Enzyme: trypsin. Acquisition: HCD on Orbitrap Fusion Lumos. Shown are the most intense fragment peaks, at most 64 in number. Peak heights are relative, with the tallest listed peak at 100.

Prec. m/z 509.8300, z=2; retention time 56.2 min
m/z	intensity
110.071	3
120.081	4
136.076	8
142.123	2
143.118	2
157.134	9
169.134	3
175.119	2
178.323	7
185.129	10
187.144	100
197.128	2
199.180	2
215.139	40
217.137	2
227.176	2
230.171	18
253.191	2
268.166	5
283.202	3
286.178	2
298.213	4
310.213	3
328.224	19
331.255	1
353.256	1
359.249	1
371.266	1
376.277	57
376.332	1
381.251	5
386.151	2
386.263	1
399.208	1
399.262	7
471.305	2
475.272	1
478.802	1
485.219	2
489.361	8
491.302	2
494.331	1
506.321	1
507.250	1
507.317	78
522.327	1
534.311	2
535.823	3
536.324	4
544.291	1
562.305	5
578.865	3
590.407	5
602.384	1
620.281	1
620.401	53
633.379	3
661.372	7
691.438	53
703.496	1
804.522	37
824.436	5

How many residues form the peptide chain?
The peptide is 7 residues long.

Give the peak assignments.
y1 +K[TMT6plex]: 376.28
y2 +M: 507.32
y3 +L: 620.40
y4 +A: 691.44
y5 +L: 804.52
b2 +TI: 215.14
b3 +L: 328.22
b4 +A: 399.26
y1-NH3: 359.25
b2-H2O: 197.13
b3-H2O: 310.21
b4-H2O: 381.25
b5-H2O: 494.33
a2: 187.14
a4: 371.27
LA-CO internal: 157.13
LA internal: 185.13
IL-CO internal: 199.18
IL internal: 227.18
ILA internal: 298.21
whole tag: 230.17

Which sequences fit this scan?
TILALMK[TMT6plex]
Conf.: very strong
Other contenders: none close

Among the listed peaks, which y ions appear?
y1, y2, y3, y4 and y5.

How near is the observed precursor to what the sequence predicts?
We calculate m/z 509.8302, so the error is -0.5 ppm.

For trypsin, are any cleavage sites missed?
None were missed.

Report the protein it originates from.
Annexin A11 (ANXA11, P50995), residues 265 to 271.